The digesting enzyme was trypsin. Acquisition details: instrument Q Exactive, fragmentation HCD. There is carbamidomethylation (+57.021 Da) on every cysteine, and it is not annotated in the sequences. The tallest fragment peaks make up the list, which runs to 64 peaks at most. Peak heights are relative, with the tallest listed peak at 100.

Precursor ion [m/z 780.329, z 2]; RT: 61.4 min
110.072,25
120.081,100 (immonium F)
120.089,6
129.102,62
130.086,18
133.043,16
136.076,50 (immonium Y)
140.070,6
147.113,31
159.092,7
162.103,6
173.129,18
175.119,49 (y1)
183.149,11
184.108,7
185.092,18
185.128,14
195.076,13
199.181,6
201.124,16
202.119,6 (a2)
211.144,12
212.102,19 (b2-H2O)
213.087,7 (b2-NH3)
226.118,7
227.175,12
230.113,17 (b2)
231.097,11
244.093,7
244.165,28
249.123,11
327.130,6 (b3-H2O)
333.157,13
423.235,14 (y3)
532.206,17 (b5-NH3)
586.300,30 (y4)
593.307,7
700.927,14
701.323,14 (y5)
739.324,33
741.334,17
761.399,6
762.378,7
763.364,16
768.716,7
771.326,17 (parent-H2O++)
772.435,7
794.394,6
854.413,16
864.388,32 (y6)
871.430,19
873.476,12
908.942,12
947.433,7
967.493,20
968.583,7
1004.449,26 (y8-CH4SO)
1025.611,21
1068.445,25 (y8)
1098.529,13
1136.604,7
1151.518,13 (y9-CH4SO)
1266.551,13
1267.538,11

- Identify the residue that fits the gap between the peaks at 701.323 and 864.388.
  A residue mass of 163.063, that of tyrosine (Y), matches the observed gap of 163.065.

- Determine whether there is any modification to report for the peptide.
  Yes, the peptide is modified: oxidation on M6.

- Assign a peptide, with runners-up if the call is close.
  QTDFGM(+15.99)YDYFTR (very strong, 99%)

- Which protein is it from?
  Putative phosphatidylinositol 4-kinase alpha-like protein P2 (PI4KAP2, A4QPH2, Homo sapiens), residues 398 to 409; the same sequence is also encoded elsewhere (other genes: 2).